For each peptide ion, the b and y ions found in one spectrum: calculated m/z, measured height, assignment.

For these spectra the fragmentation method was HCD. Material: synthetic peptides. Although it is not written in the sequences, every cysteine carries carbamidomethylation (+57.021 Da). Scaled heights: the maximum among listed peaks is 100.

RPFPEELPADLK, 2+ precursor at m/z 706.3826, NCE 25
147.113 | 21.2 = y1
254.161 | 5.3 = b2
260.197 | 83.3 = y2
375.224 | 6.0 = y3
401.230 | 2.4 = b3
435.229 | 2.1 = b7(2+)
483.756 | 1.8 = b8(2+)
519.274 | 1.2 = b9(2+)
543.314 | 18.5 = y5
576.788 | 14.3 = b10(2+)
627.325 | 3.7 = b5
628.332 | 1.6 = y11(2+)
633.330 | 3.9 = b11(2+)
656.398 | 8.1 = y6
756.367 | 12.1 = b6
785.440 | 2.1 = y7
869.452 | 32.7 = b7
1011.536 | 3.0 = y9
1037.542 | 6.0 = b9
1152.568 | 100.0 = b10
1158.604 | 2.7 = y10
1255.657 | 5.5 = y11
1265.652 | 26.0 = b11

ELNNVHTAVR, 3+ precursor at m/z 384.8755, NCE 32
175.119 | 36.3 = y1
243.134 | 1.5 = b2
274.187 | 10.8 = y2
292.169 | 48.9 = y5(2+)
341.703 | 11.2 = y6(2+)
345.224 | 28.1 = y3
398.725 | 9.7 = y7(2+)
446.272 | 100.0 = y4
455.746 | 13.2 = y8(2+)
512.288 | 1.4 = y9(2+)
583.331 | 87.6 = y5
682.399 | 14.6 = y6
796.442 | 3.7 = y7

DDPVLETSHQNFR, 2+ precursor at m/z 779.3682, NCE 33
175.119 | 9.2 = y1
231.061 | 6.1 = b2
322.187 | 6.0 = y2
328.114 | 69.7 = b3
394.694 | 0.9 = y6(2+)
427.182 | 39.8 = b4
436.230 | 12.8 = y3
445.217 | 7.3 = y7(2+)
509.739 | 7.3 = y8(2+)
540.266 | 16.3 = b5
564.289 | 19.5 = y4
566.281 | 41.9 = y9(2+)
615.815 | 8.3 = y10(2+)
664.341 | 80.1 = y11(2+)
669.309 | 9.1 = b6
701.348 | 29.3 = y5
721.855 | 4.4 = y12(2+)
770.357 | 7.4 = b7
788.380 | 42.0 = y6
889.427 | 81.2 = y7
1018.470 | 100.0 = y8
1122.506 | 1.4 = b10
1131.554 | 93.8 = y9
1230.623 | 15.8 = y10
1327.675 | 4.7 = y11

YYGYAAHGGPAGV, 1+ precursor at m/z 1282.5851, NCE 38
327.134 | 43.5 = b2
343.198 | 25.1 = y4
384.155 | 100.0 = b3
400.219 | 23.9 = y5
547.219 | 6.4 = b4
594.299 | 41.5 = y7
618.256 | 12.2 = b5
665.337 | 8.7 = y8
826.352 | 8.8 = b7
883.373 | 9.6 = b8
940.395 | 11.5 = b9

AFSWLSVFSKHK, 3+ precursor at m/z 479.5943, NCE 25
147.113 | 7.7 = y1
219.113 | 19.2 = b2
284.172 | 3.0 = y2
306.145 | 2.6 = b3
412.267 | 1.3 = y3
416.737 | 2.9 = y7(2+)
473.279 | 11.4 = y8(2+)
499.299 | 2.8 = y4
566.319 | 11.2 = y9(2+)
577.306 | 1.3 = b10(2+)
609.835 | 100.0 = y10(2+)
646.367 | 6.8 = y5
683.369 | 12.6 = y11(2+)
745.436 | 3.4 = y6
832.468 | 10.8 = y7
945.552 | 7.1 = y8

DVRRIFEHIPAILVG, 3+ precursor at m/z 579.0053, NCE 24
175.108 | 13.7 = y2
288.192 | 1.7 = y3
527.283 | 0.7 = b8(2+)
569.366 | 0.5 = y6
583.825 | 4.2 = b9(2+)
667.870 | 12.3 = b11(2+)
724.412 | 68.4 = b12(2+)
780.954 | 100.0 = b13(2+)
830.488 | 0.4 = b14(2+)

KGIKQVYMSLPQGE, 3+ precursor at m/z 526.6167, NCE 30
148.060 | 100.0 = y1
186.124 | 2.6 = b2
205.082 | 90.5 = y2
299.208 | 5.6 = b3
327.719 | 1.7 = b6(2+)
333.140 | 4.0 = y3
409.250 | 1.8 = b7(2+)
427.303 | 2.7 = b4
430.193 | 23.1 = y4
474.770 | 3.6 = b8(2+)
518.286 | 16.0 = b9(2+)
555.361 | 1.6 = b5
574.828 | 44.6 = b10(2+)
623.355 | 10.9 = b11(2+)
654.430 | 5.4 = b6
687.384 | 11.7 = b12(2+)
696.863 | 6.0 = y12(2+)
715.895 | 16.5 = b13(2+)
725.374 | 6.1 = y13(2+)
817.493 | 4.4 = b7
948.534 | 3.9 = b8
1035.566 | 6.4 = b9
1148.650 | 21.9 = b10

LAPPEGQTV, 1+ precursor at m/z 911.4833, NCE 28
282.181 | 0.3 = b3
508.277 | 0.5 = b5
565.298 | 0.7 = b6
630.309 | 5.0 = y6
693.357 | 2.7 = b7
727.362 | 100.0 = y7
798.399 | 1.5 = y8

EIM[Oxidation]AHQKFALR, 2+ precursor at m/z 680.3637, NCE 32
175.119 | 71.5 = y1
243.134 | 27.2 = b2
450.264 | 78.9 = y7(2+)
506.309 | 46.1 = y4
559.300 | 42.8 = y9(2+)
634.404 | 74.0 = y5
762.462 | 100.0 = y6
899.521 | 77.0 = y7
970.558 | 68.9 = y8

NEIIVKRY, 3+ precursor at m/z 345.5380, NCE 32
182.081 | 13.3 = y1
233.642 | 2.9 = y3(2+)
244.093 | 3.2 = b2
283.176 | 37.7 = y4(2+)
338.182 | 17.4 = y2
339.719 | 50.0 = y5(2+)
396.261 | 11.0 = y6(2+)
466.277 | 92.4 = y3
565.346 | 100.0 = y4
678.430 | 29.9 = y5

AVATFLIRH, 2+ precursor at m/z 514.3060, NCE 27
156.077 | 21.9 = y1
171.113 | 50.4 = b2
242.150 | 19.9 = b3
312.178 | 14.4 = y2
343.198 | 15.5 = b4
393.735 | 20.4 = y6(2+)
425.262 | 21.7 = y3
429.253 | 64.9 = y7(2+)
436.771 | 1.5 = b8(2+)
478.787 | 12.7 = y8(2+)
490.266 | 3.0 = b5
538.346 | 36.5 = y4
603.350 | 4.0 = b6
685.414 | 53.0 = y5
716.434 | 0.9 = b7
786.462 | 49.2 = y6
857.499 | 100.0 = y7
872.535 | 21.5 = b8
956.568 | 0.6 = y8

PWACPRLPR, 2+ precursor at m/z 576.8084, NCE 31
175.119 | 82.7 = y1
272.172 | 31.3 = y2
284.139 | 100.0 = b2
355.176 | 47.4 = b3
385.256 | 21.1 = y3
399.724 | 12.7 = y6(2+)
435.242 | 27.5 = y7(2+)
515.207 | 25.6 = b4
528.282 | 52.5 = y8(2+)
638.410 | 31.8 = y5
768.361 | 17.1 = b6
798.440 | 20.0 = y6
869.477 | 27.4 = y7
978.498 | 17.3 = b8
1055.557 | 22.1 = y8

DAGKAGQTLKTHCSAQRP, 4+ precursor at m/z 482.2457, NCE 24
116.071 | 2.8 = y1
187.071 | 16.3 = b2
244.093 | 1.8 = b3
314.656 | 1.1 = b7(2+)
359.669 | 25.5 = y6(2+)
365.180 | 1.6 = b8(2+)
400.230 | 8.2 = y3
403.551 | 5.4 = b12(3+)
421.722 | 1.6 = b9(2+)
433.559 | 4.1 = y11(3+)
456.894 | 10.6 = b13(3+)
471.267 | 16.4 = y4
485.905 | 10.4 = b14(3+)
495.253 | 5.9 = y13(3+)
500.246 | 3.3 = b6
509.584 | 2.6 = b15(3+)
518.932 | 26.3 = y14(3+)
542.769 | 14.7 = y9(2+)
558.299 | 20.1 = y5
561.630 | 6.0 = y15(3+)
580.637 | 100.0 = y16(3+)
599.311 | 7.6 = y10(2+)
604.316 | 12.4 = y17(3+)
604.823 | 22.5 = b12(2+)
628.305 | 2.5 = b7
649.835 | 11.7 = y11(2+)
718.330 | 6.1 = y6
729.353 | 1.8 = b8
742.375 | 1.9 = y13(2+)
777.894 | 4.2 = y14(2+)

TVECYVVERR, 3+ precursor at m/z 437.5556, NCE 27
166.114 | 0.3 = y2(2+)
175.119 | 2.2 = y1
201.123 | 7.5 = b2
280.169 | 0.7 = y4(2+)
329.703 | 1.0 = y5(2+)
330.166 | 0.2 = b3
331.220 | 3.4 = y2
411.235 | 2.8 = y6(2+)
460.263 | 0.4 = y3
491.250 | 14.1 = y7(2+)
555.772 | 100.0 = y8(2+)
559.331 | 0.8 = y4
605.306 | 13.9 = y9(2+)
658.399 | 0.4 = y5
821.463 | 0.5 = y6